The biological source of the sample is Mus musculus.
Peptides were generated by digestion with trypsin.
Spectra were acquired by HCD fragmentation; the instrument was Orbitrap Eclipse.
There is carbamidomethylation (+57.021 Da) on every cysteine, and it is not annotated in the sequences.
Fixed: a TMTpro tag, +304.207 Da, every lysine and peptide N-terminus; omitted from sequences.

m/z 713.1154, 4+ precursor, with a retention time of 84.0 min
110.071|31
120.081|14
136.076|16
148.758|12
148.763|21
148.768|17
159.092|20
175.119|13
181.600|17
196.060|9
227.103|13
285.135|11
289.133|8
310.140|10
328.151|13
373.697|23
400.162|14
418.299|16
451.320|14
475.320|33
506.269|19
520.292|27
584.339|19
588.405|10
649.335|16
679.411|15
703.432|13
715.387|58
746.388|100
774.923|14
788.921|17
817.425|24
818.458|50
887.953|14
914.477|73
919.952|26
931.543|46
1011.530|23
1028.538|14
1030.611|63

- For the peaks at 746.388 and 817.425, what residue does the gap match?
  The gap is 71.037, which matches alanine (A), residue mass 71.037.

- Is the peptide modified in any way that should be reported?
  Yes. The peptide carries the following: oxidation on M12.

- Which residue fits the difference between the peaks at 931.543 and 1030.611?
  Taking the difference yields 99.068, in agreement with valine (V), residue mass 99.068.

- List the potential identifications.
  {"LGIDDLVHFDFM[Oxidation]DPPAPETLMR": 0.90}

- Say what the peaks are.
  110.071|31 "H immonium"
120.081|14 "F immonium"
136.076|16 "none"
148.758|12 "none"
148.763|21 "none"
148.768|17 "none"
159.092|20 "none"
175.119|13 "y1"
181.600|17 "none"
196.060|9 "none"
227.103|13 "internal-PE"
285.135|11 "internal-HF"
289.133|8 "y2-NH3"
310.140|10 "internal-DPP"
328.151|13 "internal-PET"
373.697|23 "y6^2"
400.162|14 "internal-HFD"
418.299|16 "b1"
451.320|14 "none"
475.320|33 "b2"
506.269|19 "y9^2"
520.292|27 "y4"
584.339|19 "b8^2"
588.405|10 "b3"
649.335|16 "y5"
679.411|15 "none"
703.432|13 "b4"
715.387|58 "b10^2"
746.388|100 "y6"
774.923|14 "none"
788.921|17 "b11^2"
817.425|24 "y7"
818.458|50 "b5"
887.953|14 "none"
914.477|73 "y8"
919.952|26 "b13^2"
931.543|46 "b6"
1011.530|23 "y9"
1028.538|14 "none"
1030.611|63 "b7"